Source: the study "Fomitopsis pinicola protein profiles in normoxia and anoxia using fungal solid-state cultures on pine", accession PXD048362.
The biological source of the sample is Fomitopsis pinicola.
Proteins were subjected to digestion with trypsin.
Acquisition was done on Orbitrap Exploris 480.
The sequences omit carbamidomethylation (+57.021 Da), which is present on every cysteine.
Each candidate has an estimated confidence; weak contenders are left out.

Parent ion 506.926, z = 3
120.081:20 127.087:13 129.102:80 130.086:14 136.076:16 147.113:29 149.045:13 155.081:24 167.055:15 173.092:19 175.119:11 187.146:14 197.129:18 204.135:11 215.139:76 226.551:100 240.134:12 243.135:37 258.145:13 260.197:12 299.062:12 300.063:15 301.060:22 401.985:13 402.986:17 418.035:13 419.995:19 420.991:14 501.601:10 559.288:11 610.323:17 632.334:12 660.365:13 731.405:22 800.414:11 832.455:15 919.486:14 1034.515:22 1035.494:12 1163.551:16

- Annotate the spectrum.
  y1-H2O+ 129.102, a2+ 215.139, b2+ 243.135, y1+ 147.113, y6+ 731.405, y9+ 1034.515, y10+ 1163.551, y7+ 832.455, y8+ 919.486, y1-NH3+ 130.086, y5+ 660.365

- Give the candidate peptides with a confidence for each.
  #1 LEIEDSTADELRK | secure

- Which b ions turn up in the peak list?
  b2.

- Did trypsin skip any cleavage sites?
  The sequence shows 1: after R12.